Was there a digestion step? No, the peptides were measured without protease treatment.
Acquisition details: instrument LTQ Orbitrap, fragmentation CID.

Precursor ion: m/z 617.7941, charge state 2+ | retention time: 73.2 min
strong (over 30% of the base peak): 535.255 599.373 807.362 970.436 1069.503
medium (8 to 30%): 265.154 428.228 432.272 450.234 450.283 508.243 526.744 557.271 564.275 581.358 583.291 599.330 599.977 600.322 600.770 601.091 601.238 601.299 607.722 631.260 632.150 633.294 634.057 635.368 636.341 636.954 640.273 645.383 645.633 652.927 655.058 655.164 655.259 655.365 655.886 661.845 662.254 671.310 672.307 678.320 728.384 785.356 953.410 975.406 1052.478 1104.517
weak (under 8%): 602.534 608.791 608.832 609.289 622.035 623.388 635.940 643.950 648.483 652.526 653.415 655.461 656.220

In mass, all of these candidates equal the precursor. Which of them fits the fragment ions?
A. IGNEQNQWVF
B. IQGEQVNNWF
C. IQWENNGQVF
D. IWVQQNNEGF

Best fit: C

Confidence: 0.99
Peaks accounted for: 265.154: y2+; 450.234: y4+; 564.275: y5+; 678.320: y6+; 807.362: y7+; 428.228: b3+; 557.271: b4+; 671.310: b5+; 785.356: b6+; 970.436: b8+; 1069.503: b9+; 953.410: b8-NH3+; 1052.478: b9-NH3+; 608.791: prec-H2O++; 609.289: prec-H2O++ isotope